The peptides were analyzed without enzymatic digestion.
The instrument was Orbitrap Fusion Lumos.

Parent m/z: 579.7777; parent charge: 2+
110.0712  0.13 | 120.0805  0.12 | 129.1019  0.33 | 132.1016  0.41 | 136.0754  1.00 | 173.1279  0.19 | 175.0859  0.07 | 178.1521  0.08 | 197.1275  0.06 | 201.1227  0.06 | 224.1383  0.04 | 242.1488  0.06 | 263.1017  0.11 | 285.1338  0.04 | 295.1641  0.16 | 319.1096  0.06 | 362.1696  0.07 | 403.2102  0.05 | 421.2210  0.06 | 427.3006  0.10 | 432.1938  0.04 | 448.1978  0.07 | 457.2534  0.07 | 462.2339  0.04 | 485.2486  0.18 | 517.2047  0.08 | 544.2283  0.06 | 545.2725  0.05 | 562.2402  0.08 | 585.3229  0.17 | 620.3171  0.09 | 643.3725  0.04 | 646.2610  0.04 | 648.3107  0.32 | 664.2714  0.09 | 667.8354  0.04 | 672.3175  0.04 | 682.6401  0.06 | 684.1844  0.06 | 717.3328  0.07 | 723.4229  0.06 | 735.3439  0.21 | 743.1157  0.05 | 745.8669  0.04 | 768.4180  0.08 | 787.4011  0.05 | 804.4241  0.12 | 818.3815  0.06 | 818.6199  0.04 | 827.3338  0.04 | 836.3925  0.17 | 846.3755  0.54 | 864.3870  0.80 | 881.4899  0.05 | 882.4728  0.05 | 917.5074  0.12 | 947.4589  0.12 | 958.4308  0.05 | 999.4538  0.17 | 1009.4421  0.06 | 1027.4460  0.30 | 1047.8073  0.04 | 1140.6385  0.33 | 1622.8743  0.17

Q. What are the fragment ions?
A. 110.0712 is immonium H | 120.0805 is immonium F | 132.1016 is y(1) | 136.0754 is immonium Y | 173.1279 is a(2) | 201.1227 is b(2) | 285.1338 is internal FH | 295.1641 is y(2) | 448.1978 is internal FHY | 457.2534 is a(4) | 485.2486 is b(4) | 517.2047 is internal HYSE | 620.3171 is a(5) | 648.3107 is b(5) | 717.3328 is b(6)-H2O | 735.3439 is b(6) | 836.3925 is a(7) | 846.3755 is b(7)-H2O | 864.3870 is b(7) | 958.4308 is y(7) | 999.4538 is a(8) | 1009.4421 is b(8)-H2O | 1027.4460 is b(8)

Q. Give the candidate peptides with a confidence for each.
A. {"SLFHYSEYL": 0.99}

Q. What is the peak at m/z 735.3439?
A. The peak at m/z 735.3439 comes from b(6), that is, the first 6 residues (SLFHYS), charge 1+.

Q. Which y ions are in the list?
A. y1, y2 and y7.